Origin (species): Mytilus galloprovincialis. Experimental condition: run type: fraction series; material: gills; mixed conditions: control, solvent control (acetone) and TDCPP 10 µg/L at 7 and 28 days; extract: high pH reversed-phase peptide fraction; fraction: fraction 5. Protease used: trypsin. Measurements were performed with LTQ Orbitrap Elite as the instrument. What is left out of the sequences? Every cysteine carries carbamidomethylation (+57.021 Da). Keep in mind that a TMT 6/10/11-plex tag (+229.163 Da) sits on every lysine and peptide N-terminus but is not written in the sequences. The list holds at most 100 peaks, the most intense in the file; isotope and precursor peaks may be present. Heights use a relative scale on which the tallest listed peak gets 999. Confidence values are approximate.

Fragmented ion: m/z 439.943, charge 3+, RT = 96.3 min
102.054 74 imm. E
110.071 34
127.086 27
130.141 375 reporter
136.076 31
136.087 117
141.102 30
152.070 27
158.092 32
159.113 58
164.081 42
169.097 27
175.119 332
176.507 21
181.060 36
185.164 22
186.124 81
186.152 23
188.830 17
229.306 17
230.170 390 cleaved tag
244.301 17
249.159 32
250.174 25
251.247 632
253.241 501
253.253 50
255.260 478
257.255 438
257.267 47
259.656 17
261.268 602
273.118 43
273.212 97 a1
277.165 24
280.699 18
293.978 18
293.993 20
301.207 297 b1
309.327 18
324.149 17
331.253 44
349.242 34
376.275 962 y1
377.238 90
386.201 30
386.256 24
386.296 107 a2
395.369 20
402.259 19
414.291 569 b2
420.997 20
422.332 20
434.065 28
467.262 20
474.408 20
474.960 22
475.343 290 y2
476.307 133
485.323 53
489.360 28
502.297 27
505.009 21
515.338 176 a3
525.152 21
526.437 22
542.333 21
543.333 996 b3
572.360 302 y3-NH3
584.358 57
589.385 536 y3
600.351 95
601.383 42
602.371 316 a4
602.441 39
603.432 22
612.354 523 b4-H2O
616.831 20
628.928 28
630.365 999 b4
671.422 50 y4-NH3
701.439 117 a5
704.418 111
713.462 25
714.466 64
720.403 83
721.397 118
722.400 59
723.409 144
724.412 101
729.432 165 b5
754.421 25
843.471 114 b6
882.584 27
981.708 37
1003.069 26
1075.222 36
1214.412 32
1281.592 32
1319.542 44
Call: ALESVNVK
ID confidence: confident, 99%
Molecular formula: C53[13C]8H106N12[15N]2O17
Calculated mass: 1316.8069 Da
Backbone bonds with an ion: 7 of 7
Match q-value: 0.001
Measured neutral mass: 1316.807 Da
Residues whose order the peaks leave open: none